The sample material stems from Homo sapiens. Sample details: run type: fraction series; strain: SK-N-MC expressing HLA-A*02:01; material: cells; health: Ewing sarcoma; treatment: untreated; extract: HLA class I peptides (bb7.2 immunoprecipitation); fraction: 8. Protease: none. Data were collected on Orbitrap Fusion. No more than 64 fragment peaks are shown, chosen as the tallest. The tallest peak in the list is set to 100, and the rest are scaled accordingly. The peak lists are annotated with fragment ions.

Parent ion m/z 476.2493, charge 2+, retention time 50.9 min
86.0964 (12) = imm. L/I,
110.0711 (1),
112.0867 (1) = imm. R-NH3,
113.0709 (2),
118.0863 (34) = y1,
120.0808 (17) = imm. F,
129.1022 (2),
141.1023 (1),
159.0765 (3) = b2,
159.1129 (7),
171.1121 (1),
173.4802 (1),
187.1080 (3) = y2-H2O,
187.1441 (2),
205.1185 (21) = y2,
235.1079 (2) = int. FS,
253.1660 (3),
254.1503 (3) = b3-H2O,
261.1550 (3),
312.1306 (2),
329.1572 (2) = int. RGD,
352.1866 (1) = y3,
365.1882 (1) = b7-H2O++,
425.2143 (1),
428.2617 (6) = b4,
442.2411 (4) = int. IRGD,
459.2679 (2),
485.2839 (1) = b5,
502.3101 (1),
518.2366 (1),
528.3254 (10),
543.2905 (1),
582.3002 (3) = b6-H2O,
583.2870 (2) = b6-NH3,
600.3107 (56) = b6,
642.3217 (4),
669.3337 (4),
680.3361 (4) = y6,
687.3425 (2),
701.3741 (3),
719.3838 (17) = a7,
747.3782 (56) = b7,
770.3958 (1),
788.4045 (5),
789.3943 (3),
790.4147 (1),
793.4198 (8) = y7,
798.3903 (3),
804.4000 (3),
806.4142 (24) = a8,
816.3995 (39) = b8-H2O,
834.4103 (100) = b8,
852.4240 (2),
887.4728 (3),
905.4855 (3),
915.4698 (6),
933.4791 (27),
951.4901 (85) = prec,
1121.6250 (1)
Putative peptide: GTIRGDFSV
Chance of being right: 99%
Also possible: nothing close
Modified residues: none; Bonds covered: 7 of 8; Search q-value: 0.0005; Protein match: Nucleoside diphosphate kinase, mitochondrial (NME4, O00746); Location: 135-143; Protein's organism: Homo sapiens; Measured neutral mass: 950.484 Da; Residues whose order the peaks leave open: G1-T2